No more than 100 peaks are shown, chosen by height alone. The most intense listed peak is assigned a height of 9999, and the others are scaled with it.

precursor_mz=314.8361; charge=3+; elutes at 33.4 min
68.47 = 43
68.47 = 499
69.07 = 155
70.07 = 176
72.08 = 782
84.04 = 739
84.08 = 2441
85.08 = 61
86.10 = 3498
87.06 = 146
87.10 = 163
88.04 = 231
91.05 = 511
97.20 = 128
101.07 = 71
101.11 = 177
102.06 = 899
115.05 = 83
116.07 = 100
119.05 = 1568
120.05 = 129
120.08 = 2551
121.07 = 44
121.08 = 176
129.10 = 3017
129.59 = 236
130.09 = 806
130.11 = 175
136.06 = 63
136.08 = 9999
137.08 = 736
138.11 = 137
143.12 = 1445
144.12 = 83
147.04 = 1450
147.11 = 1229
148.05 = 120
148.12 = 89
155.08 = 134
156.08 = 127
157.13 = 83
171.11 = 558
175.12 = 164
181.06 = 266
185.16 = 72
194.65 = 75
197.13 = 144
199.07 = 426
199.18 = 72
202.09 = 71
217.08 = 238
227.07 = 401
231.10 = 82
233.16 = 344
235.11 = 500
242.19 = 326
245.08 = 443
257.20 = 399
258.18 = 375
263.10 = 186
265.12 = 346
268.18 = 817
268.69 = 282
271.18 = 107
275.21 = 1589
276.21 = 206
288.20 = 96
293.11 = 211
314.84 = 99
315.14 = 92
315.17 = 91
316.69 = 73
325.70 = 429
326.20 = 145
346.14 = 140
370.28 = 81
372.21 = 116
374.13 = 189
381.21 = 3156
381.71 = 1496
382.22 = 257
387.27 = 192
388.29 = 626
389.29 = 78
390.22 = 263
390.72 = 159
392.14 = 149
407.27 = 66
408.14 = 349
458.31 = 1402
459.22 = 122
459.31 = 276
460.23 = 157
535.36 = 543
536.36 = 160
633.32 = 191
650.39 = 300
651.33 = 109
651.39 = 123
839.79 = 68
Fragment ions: 147.11 (y1 +K); 275.21 (y2 +K); 138.11 (y2²⁺); 388.29 (y3 +I); 194.65 (y3²⁺); 535.36 (y4 +F); 268.18 (y4²⁺); 650.39 (y5 +D); 325.70 (y5²⁺); 390.22 (y6²⁺ +E); 293.11 (b2 +YE); 408.14 (b3 +D); 129.10 (y1-H2O); 130.09 (y1-NH3); 257.20 (y2-H2O); 258.18 (y2-NH3); 129.59 (y2-NH3²⁺); 370.28 (y3-H2O); 316.69 (y5-H2O²⁺); 381.21 (y6-H2O²⁺); 265.12 (a2); 314.84 (parent³⁺); 217.08 (internal ED-CO); 227.07 (internal ED-H2O); 235.11 (internal DF-CO); 242.19 (internal IK); 245.08 (internal ED); 263.10 (internal DF); 374.13 (internal EDF-H2O); 392.14 (internal EDF); 84.04 (immonium E-H2O); 84.08 (immonium K-NH3); 86.10 (immonium L/I); 88.04 (immonium D); 101.11 (immonium K); 102.06 (immonium E); 120.08 (immonium F); 136.08 (immonium Y); 85.08 (immonium K-NH3 13C); 87.10 (immonium L/I 13C); 121.08 (immonium F 13C); 130.11 (y1-H2O 13C); 137.08 (immonium Y 13C); 148.12 (y1 13C); 268.69 (y4²⁺ 13C); 276.21 (y2 13C); 315.17 (parent³⁺ 13C); 326.20 (y5²⁺ 13C); 381.71 (y6-H2O²⁺ 13C); 382.22 (y6-H2O²⁺ 13C2); 389.29 (y3 13C); 390.72 (y6²⁺ 13C); 536.36 (y4 13C); 651.39 (y5 13C)
Peptide: YEDFIKK
How sure: 0.99
Other contenders: n/a
PTMs: none
Elemental formula: C45H67N9O13
Monoisotopic mass: 941.4858 Da
Intensity explained: 76%
Backbone bonds with an ion: 6 of 6
Source protein: Myosin, essential light chain (mlc-3, P53014)
Protein's organism: Caenorhabditis elegans
Neutral mass: 941.486 Da

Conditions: The sample is from Caenorhabditis elegans. Sample conditions: material: whole worms; genotype: wild type; time: day 5 of adulthood; extract: diGly (K-ε-GG) peptide enrichment; treatment: vector RNAi (control). Proteins were proteolysed with trypsin. These are HCD spectra acquired on Q Exactive HF.